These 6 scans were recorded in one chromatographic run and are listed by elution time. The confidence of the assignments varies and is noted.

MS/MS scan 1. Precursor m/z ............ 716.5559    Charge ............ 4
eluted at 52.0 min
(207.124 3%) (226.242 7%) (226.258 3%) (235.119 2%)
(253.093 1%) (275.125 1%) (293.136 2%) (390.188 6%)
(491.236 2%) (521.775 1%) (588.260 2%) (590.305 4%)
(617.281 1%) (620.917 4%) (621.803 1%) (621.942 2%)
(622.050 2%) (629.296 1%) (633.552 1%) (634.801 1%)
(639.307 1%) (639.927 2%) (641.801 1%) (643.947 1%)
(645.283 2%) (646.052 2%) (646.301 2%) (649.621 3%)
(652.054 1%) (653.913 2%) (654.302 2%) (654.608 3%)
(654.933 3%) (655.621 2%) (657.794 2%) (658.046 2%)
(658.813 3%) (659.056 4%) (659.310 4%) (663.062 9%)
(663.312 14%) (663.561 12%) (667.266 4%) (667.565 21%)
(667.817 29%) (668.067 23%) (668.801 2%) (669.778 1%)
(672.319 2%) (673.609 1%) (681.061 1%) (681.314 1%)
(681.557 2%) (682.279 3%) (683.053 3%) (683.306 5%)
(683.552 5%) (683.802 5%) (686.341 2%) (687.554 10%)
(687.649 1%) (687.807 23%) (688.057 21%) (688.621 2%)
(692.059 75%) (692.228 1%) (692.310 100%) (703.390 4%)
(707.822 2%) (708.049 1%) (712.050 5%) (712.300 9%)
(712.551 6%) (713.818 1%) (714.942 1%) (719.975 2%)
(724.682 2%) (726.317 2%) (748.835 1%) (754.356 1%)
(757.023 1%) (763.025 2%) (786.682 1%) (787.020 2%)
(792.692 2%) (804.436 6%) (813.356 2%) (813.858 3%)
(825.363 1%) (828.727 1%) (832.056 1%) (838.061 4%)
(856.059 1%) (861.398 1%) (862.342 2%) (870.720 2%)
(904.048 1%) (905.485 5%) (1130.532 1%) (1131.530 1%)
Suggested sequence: NS(+79.97)SKDDADRET(+79.97)LEAEHTTLVTPHH [35%]; or NS(+79.97)S(+79.97)KDDADRETLEAEHTTLVTPHH [30%]; or NSS(+79.97)KDDADRET(+79.97)LEAEHTTLVTPHH [20%]
The doubt is over which residue is modified.
Measured neutral mass: 2862.194 Da
What each peak is (top candidate):
* 692.31 = precursor-H3PO4⁴⁺ iso1
* 692.06 = precursor-H3PO4⁴⁺
* 712.30 = precursor-NH3⁴⁺
* 712.55 = precursor-NH3⁴⁺ iso1
* 804.44 = y7
* 390.19 = y3
* 712.05 = precursor-H2O⁴⁺
* 905.49 = y8
* 590.31 = y5
* 703.39 = y6
* 491.24 = y4
* 862.34 = b15-H3PO4²⁺
* 686.34 = y12²⁺
* 293.14 = y2
* 521.78 = y9²⁺
* 275.13 = y2-H2O

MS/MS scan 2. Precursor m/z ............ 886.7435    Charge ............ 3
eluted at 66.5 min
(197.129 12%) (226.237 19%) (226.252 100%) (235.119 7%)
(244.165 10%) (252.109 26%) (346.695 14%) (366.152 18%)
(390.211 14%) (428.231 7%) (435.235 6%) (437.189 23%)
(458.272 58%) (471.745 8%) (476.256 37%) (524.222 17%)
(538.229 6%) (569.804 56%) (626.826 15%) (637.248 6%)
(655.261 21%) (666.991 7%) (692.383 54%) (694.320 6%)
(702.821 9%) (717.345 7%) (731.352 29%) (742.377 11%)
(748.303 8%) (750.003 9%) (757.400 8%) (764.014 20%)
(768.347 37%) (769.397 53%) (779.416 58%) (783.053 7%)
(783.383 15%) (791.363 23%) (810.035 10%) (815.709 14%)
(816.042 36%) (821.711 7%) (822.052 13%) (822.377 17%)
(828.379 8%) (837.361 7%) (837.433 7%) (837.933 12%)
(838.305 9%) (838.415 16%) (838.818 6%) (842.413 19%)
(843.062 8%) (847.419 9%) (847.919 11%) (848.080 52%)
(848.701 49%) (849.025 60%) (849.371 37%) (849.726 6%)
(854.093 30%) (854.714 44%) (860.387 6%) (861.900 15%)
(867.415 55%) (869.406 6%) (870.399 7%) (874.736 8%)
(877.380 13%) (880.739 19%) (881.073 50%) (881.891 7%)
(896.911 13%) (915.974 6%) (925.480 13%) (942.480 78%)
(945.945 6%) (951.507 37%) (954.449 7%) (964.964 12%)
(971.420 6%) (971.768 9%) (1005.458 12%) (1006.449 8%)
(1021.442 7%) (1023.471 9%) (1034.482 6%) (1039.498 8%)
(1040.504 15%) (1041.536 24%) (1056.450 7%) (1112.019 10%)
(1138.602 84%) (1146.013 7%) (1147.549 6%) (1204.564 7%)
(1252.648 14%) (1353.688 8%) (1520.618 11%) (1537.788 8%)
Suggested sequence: GGHNASMIVSS(+79.97)PSTNPVYSPHPSVR [95%]
Molecular formula: C110H173N34O39PS
Calculated mass: 2657.2057 Da
Measured neutral mass: 2657.209 Da
What each peak is:
* 1138.60 = y10
* 942.48 = y8
* 458.27 = y4
* 779.42 = y7
* 569.80 = y10²⁺
* 867.42 = b9
* 692.38 = y6
* 769.40 = y14²⁺
* 881.07 = precursor-NH3³⁺
* 768.35 = b8
* 854.09 = precursor-H3PO4³⁺
* 252.11 = b3
* 1041.54 = y9
* 437.19 = b5
* 655.26 = b7
* 880.74 = precursor-H2O³⁺
* 366.15 = b4
* 524.22 = b6
* 626.83 = y11²⁺
* 1252.65 = y11
* 390.21 = y7²⁺
* 346.70 = y6²⁺
* 197.13 = int PV
* 1520.62 = b15
* 847.92 = y16-H3PO4²⁺ iso1
* 1023.47 = b11-H3PO4
* 847.42 = y16-H3PO4²⁺
* 1537.79 = y14
* 471.75 = y8²⁺
* 1353.69 = y12
* 954.45 = b10
* 235.12 = int PH
* 637.25 = b7-H2O
* 945.95 = y17²⁺

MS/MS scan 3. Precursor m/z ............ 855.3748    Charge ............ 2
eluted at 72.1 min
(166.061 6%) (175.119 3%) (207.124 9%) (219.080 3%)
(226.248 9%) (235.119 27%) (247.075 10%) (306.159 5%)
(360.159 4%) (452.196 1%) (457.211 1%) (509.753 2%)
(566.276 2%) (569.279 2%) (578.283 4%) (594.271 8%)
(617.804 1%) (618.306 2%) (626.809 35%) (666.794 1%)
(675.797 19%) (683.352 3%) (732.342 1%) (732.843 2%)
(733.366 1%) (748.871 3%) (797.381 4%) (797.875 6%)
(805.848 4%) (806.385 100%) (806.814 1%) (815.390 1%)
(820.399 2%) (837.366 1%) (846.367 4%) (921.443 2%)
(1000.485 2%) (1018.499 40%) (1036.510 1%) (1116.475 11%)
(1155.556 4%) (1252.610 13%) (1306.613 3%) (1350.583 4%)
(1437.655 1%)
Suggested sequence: DMIPHPTSGSTLS(+79.97)MR [45%]; or DMIPHPTSGS(+79.97)TLSMR [25%]; or DMIPHPTSGST(+79.97)LSMR [15%]; or DMIPHPTS(+79.97)GSTLSMR [10%]
The doubt is over which residue is modified.
Measured neutral mass: 1708.735 Da
What each peak is (top candidate):
* 806.39 = precursor-H3PO4²⁺
* 1018.50 = y10-H3PO4
* 626.81 = y12-H3PO4²⁺
* 235.12 = int PH
* 675.80 = y12²⁺
* 1252.61 = y12-H3PO4
* 1116.48 = y10
* 247.08 = b2
* 207.12 = int PH-CO
* 594.27 = b5
* 306.16 = y2
* 1350.58 = y12
* 1155.56 = y11-H3PO4
* 360.16 = b3
* 578.28 = y11-H3PO4²⁺
* 846.37 = precursor-H2O²⁺
* 748.87 = y14-H3PO4²⁺
* 219.08 = a2
* 175.12 = y1
* 683.35 = y13-H3PO4²⁺
* 1306.61 = b13-H3PO4
* 820.40 = y8-H3PO4
* 921.44 = y9-H3PO4
* 509.75 = y10-H3PO4²⁺
* 732.84 = y13²⁺ iso1
* 566.28 = a5
* 732.34 = y13²⁺
* 457.21 = b4
* 666.79 = y12-H2O²⁺
* 1437.66 = b14-H3PO4
* 733.37 = y7-H3PO4

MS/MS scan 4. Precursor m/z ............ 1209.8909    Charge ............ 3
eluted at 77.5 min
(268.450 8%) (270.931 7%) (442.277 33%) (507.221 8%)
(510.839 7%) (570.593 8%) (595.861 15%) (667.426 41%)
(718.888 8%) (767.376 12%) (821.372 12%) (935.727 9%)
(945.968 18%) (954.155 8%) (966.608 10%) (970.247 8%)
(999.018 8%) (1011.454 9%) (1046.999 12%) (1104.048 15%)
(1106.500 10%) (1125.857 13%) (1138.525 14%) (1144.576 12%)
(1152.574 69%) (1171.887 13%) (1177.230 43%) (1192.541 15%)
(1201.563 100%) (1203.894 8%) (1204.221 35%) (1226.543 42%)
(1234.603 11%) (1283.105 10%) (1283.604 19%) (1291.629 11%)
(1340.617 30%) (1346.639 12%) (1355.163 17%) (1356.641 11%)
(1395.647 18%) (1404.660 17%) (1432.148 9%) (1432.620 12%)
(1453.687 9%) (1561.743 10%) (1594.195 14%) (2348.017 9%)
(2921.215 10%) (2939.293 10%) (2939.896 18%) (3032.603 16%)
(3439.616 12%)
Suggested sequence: SQSGFSQVQNYPPDSDNSRPPGFETAS(+79.97)PKPGIR [80%]; or SQSGFSQVQNYPPDSDNSRPPGFET(+79.97)ASPKPGIR [5%]
The doubt is over which residue is modified.
Measured neutral mass: 3626.651 Da
What each peak is (top candidate):
* 1201.56 = y22²⁺
* 1152.57 = y22-H3PO4²⁺
* 1177.23 = precursor-H3PO4³⁺
* 1226.54 = b11
* 667.43 = y6
* 1204.22 = precursor-NH3³⁺
* 442.28 = y4
* 1283.60 = y23²⁺ iso1
* 945.97 = y17²⁺
* 1395.65 = y25-NH3²⁺
* 1355.16 = y25-H3PO4²⁺
* 1192.54 = y22-H2O²⁺
* 1104.05 = y21-H3PO4²⁺
* 821.37 = b8
* 767.38 = y14²⁺
* 1047.00 = y19²⁺
* 1283.11 = y23²⁺
* 1453.69 = y26²⁺
* 1432.15 = b27-H3PO4²⁺
* 1203.89 = precursor-H2O³⁺
* 507.22 = b5

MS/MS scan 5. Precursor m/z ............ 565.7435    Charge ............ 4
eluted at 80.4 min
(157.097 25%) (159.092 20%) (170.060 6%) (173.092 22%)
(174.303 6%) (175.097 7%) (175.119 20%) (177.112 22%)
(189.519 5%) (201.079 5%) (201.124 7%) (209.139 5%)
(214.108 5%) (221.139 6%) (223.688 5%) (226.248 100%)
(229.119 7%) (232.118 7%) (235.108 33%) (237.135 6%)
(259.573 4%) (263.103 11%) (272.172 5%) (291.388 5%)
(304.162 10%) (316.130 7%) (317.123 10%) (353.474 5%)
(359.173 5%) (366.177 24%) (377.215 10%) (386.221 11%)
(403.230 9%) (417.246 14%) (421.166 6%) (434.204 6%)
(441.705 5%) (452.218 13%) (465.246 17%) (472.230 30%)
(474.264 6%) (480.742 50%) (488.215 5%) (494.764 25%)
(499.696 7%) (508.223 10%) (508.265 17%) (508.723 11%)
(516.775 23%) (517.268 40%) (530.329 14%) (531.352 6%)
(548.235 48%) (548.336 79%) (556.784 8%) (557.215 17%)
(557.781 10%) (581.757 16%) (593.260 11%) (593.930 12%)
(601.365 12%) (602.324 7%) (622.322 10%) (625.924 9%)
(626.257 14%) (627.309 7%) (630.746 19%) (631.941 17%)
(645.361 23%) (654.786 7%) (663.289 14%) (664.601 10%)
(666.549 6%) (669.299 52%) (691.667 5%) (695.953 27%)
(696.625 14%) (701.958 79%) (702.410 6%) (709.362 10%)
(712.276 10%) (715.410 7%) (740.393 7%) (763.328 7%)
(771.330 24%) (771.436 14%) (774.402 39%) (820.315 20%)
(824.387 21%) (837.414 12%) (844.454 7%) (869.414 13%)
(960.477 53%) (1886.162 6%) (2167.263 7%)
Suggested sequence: GVLDHVSEYFDC(+57.02)S(+79.97)HGSSKR [45%]; or GVLDHVSEYFDC(+57.02)SHGS(+79.97)SKR [30%]; or GVLDHVSEYFDC(+57.02)SHGSS(+79.97)KR [20%]
The doubt is over which residue is modified.
Measured neutral mass: 2258.945 Da
What each peak is (top candidate):
* 701.96 = y17³⁺
* 517.27 = y5-NH3
* 695.95 = b18³⁺
* 157.10 = b2
* 366.18 = int LDH
* 771.33 = y13-H3PO4²⁺
* 175.12 = y1
* 820.32 = y13²⁺
* 630.75 = y10²⁺
* 557.22 = y9²⁺
* 465.25 = int VLDH
* 581.76 = y10-H3PO4²⁺
* 663.29 = y11-H3PO4²⁺
* 626.26 = y15³⁺ iso1
* 837.41 = b8
* 508.72 = y9-H3PO4²⁺ iso1
* 712.28 = y11²⁺
* 508.22 = y9-H3PO4²⁺
* 625.92 = y15³⁺
* 499.70 = y8²⁺

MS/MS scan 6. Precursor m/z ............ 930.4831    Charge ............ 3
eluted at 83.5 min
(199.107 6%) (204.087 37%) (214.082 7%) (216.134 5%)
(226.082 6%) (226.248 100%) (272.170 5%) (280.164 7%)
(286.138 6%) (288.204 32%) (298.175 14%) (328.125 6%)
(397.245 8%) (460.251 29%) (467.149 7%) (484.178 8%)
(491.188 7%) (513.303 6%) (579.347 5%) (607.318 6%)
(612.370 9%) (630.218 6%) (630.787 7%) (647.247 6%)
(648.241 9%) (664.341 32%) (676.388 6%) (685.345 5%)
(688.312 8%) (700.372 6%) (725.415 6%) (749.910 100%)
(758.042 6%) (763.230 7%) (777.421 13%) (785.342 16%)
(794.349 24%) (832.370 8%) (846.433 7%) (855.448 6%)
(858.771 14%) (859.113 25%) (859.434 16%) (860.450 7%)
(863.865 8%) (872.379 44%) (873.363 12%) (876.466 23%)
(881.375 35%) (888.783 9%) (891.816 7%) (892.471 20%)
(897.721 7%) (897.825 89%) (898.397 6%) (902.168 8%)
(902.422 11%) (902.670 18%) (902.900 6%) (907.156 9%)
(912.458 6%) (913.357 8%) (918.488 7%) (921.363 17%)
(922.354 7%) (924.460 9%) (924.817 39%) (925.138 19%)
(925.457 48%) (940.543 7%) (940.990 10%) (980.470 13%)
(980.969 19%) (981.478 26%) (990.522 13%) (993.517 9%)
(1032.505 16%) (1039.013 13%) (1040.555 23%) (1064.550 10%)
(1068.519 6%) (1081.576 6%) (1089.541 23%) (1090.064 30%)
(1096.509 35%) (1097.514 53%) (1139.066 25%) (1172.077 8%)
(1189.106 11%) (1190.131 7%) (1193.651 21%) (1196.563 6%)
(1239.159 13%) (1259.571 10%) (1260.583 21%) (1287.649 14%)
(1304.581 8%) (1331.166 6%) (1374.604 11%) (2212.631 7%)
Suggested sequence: KSPTVVTVQPSS(+79.97)PRFPISTPTAGAQR [85%]
Molecular formula: C119H198N35O40P
Calculated mass: 2788.4273 Da
Measured neutral mass: 2788.427 Da
What each peak is:
* 749.91 = y14²⁺
* 897.83 = precursor-H3PO4³⁺
* 925.46 = y17²⁺
* 924.82 = precursor-NH3³⁺
* 981.48 = y18-NH3²⁺ iso1
* 1139.07 = y21²⁺
* 876.47 = y17-H3PO4²⁺
* 1040.56 = y20-H3PO4²⁺
* 1089.54 = y20²⁺
* 1193.65 = b12-H3PO4
* 980.97 = y18-NH3²⁺
* 298.18 = b6-NH3²⁺
* 1287.65 = y24²⁺
* 858.77 = y24³⁺
* 1039.01 = y19²⁺
* 980.47 = y18-H2O²⁺
* 612.37 = b6
* 397.25 = int PTVV
* 846.43 = b15²⁺
* 1190.13 = y23-H3PO4²⁺
* 940.54 = b9
* 700.37 = y7
* 1081.58 = y11-NH3
* 1331.17 = y25²⁺
* 513.30 = b5
* 199.11 = b2-NH3
* 286.14 = int SPT
* 216.13 = b2

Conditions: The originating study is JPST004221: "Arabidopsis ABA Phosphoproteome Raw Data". The biological source of the sample is Arabidopsis thaliana. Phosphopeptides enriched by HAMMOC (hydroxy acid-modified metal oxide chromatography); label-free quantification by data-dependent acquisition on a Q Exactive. The enzyme used for digestion was trypsin. Fragmentation: HCD; instrument: Q Exactive.